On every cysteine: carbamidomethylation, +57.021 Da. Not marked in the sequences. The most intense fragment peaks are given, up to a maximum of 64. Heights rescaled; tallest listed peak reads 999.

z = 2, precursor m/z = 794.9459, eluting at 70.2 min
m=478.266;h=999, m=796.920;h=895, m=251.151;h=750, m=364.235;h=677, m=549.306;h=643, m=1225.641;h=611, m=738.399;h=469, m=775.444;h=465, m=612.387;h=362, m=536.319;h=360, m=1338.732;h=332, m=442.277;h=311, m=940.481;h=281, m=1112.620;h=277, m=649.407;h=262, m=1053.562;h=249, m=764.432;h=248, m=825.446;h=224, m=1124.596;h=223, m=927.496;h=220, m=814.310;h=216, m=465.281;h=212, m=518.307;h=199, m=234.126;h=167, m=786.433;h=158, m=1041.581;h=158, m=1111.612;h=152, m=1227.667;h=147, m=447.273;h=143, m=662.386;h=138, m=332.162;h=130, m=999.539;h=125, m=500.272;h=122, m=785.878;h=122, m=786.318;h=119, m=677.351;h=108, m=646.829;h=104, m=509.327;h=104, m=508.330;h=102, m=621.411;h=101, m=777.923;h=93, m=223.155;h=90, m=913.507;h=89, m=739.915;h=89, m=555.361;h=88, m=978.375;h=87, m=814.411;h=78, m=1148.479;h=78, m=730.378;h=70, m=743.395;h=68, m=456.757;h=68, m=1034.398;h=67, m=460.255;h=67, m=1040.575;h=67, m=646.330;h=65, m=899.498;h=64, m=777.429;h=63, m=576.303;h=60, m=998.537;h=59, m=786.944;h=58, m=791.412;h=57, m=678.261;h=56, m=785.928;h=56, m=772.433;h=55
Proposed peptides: unassigned

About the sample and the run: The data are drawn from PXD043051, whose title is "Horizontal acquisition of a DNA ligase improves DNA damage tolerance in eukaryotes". The sample was prepared from Adineta vaga. The sample: material: whole animal soluble protein extract. Digestion was done with trypsin. Mass spectrometer used: timsTOF Pro.